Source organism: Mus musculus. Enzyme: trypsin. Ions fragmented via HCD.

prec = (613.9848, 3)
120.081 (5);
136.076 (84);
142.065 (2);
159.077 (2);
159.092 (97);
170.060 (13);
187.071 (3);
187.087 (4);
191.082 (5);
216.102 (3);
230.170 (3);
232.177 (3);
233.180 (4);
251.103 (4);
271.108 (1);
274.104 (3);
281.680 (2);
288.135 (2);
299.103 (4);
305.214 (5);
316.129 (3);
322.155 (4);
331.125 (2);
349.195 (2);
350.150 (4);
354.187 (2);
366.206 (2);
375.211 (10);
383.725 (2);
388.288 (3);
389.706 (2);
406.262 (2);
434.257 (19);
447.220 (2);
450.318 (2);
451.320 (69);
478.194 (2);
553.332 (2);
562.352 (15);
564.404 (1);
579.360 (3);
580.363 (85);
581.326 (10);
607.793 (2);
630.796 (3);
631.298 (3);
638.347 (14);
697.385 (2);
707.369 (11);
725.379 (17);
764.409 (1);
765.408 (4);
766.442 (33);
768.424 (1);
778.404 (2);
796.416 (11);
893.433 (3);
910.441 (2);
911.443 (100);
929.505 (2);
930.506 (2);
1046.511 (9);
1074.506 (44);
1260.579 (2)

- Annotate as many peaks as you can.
  y(1)	451.320
y(2)	580.363
y(3)	766.442
y(3)^2	383.725
y(4)	929.505
b(1)	434.257
b(2)	581.326
b(3)	638.347
b(4)	725.379
b(5)	796.416
b(6)	911.443
b(7)	1074.506
b(8)	1260.579
y(2)-H2O	562.352
y(2)-H2O^2	281.680
y(3)-NH3^2	375.211
b(4)-H2O	707.369
b(5)-H2O	778.404
b(6)-H2O	893.433
a(1)	406.262
a(2)	553.332
a(4)	697.385
a(5)	768.424
a(7)	1046.511
SA internal	159.077
AD internal	187.071
SAD internal	274.104
WE-CO internal	288.135
WE internal	316.129
YW-CO internal	322.155
GSAD internal	331.125
YW internal	350.150
F immonium	120.081
Y immonium	136.076
W immonium	159.092
intact tag	305.214
y(4)+i	930.506

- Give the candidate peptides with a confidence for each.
  [+304.2071]-EFGSADYWEK[+304.2071] 99%

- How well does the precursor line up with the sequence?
  Calculation gives m/z 613.9851, hence an error of -0.6 ppm.

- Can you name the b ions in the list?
  b1, b2, b3, b4, b5, b6, b7 and b8.

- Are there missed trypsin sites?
  No.